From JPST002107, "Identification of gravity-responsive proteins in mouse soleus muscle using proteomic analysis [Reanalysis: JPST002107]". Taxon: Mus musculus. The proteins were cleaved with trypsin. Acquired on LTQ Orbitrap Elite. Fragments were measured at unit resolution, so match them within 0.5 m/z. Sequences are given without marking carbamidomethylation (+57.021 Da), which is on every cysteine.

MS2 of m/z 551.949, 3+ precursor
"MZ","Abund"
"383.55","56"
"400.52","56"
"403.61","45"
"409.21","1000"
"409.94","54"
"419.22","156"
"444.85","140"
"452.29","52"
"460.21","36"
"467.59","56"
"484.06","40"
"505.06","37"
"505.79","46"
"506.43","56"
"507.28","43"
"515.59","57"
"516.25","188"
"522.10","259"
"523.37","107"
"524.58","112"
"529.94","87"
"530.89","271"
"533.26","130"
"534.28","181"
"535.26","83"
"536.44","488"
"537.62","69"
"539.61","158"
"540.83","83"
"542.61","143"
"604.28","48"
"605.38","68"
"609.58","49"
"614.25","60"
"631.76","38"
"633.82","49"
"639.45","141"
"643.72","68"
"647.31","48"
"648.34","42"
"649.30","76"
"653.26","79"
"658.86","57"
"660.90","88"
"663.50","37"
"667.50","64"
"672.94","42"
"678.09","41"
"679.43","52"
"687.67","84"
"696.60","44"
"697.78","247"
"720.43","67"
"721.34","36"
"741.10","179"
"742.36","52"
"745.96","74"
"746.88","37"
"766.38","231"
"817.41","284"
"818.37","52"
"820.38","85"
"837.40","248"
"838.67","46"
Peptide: YVNEFLAPALCTQK
Confidence: very strong
Alternative assignments: nothing close
Mods: only the fixed ones; Molecular formula: C75H116N18O22S; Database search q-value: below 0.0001; Source protein: phosphopyruvate hydratase (Eno1, B0QZL1); Precursor neutral mass: 1652.825 Da; Order not shown by the fragments: Y1-N3, E4-F5, C11-K14
Peak assignments: {"y7(2+)": 409.21, "b7(2+)": 419.22, "y8(2+)": 444.85, "y4": 536.44, "y4+i": 537.62, "y11(2+)": 639.45, "y5": 649.30, "b5": 653.26, "y6": 720.43, "y6+i": 721.34, "b6": 766.38, "y7": 817.41, "y7+i": 818.37, "b7": 837.40}